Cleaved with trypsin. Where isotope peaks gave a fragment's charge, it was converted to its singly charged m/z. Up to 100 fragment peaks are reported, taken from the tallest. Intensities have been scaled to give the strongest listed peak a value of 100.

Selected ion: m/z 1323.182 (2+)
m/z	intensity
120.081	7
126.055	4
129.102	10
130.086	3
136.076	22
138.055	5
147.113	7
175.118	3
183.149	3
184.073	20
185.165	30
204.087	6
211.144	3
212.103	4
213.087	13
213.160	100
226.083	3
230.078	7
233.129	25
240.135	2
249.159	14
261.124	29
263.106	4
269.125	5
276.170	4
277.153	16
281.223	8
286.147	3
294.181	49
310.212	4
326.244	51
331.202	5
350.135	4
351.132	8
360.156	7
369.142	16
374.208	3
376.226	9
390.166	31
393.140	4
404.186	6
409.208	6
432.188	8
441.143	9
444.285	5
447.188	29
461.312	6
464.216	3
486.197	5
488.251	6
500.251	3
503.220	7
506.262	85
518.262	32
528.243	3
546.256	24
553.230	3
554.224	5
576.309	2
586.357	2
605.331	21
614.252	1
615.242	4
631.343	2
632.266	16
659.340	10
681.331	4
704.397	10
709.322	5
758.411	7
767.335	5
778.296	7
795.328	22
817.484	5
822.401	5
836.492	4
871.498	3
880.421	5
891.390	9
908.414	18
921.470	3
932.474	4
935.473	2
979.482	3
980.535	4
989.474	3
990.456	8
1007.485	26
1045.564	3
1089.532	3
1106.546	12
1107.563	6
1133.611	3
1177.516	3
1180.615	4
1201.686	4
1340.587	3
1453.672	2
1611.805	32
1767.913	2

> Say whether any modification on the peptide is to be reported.
Nope.

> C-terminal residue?
The residue is lysine (K).

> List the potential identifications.
1. IVLYPYEGVPNGYAEYIVVPDFK	high, 99%

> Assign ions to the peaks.
  120.081 Imm-F
  129.102 y(1)-18
  130.086 y(1)-17
  136.076 Imm-Y
  147.113 y(1)
  185.165 a(2)
  212.103 int(PN)
  213.087 int(PD)
  213.160 b(2)
  233.129 int(YP-28)
  261.124 int(YP)
  269.125 int(PNG)
  276.170 y(2)-18
  277.153 y(2)-17
  294.181 y(2)
  326.244 b(3)
  350.135 int(YEG)
  360.156 int(PDF)
  374.208 int(LYP)
  376.226 int(VLY)
  390.166 int(PYE)
  409.208 y(3)
  432.188 int(PNGY)
  447.188 int(PYEG)
  488.251 y(4)-18
  506.262 y(4)
  546.256 int(PYEGV)
  553.230 int(YPYE)
  586.357 b(5)
  605.331 y(5)
  632.266 int(PNGYAE)
  704.397 y(6)
  817.484 y(7)
  980.535 y(8)
  1180.615 y(10)
  1611.805 y(14)
  1767.913 y(16)

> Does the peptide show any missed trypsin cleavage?
No, none.

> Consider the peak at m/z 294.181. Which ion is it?
m/z 294.181, ion y(2), the last 2 residues (FK), charge 1+.

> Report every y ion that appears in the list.
y1, y2, y3, y4, y5, y6, y7, y8, y10, y14 and y16.

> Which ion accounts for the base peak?
m/z 213.160 is labelled b(2), which refers to the first 2 residues (IV), charge 1+.